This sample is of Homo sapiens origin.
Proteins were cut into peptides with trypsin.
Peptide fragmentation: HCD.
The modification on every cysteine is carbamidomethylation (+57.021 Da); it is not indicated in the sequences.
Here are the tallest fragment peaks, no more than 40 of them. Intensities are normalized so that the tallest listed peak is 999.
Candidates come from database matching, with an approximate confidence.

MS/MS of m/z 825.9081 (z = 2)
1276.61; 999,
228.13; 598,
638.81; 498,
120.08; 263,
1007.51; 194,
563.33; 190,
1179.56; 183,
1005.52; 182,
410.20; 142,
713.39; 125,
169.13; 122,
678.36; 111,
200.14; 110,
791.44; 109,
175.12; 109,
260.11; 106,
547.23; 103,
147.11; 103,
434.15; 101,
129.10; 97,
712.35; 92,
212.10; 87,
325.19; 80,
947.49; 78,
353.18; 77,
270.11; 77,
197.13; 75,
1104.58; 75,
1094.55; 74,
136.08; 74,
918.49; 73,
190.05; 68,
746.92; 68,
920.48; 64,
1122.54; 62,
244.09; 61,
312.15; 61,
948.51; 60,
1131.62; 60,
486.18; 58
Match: [Carbamyl]-ALFPGDSEIDQLFR - 0.99
Monoisotopic mass: 1649.8049 Da | Mass error: -2.0 ppm | Intensity explained: 64% | Backbone bonds with an ion: 10 of 13 | Observed mass: 1649.802 Da | Residues whose order the peaks leave open: A1-L2, Q11-F13
What each peak is: 1276.61 y11, 228.13 b2, 638.81 y11^2+, 120.08 imm F, 1007.51 y8, 563.33 y4, 1179.56 y10, 678.36 y5, 200.14 a2, 791.44 y6, 175.12 y1, 712.35 y12^2+, 270.11 int. PGD, 920.48 y7, 1122.54 y9, 244.09 int. DQ, 486.18 int. PGDSE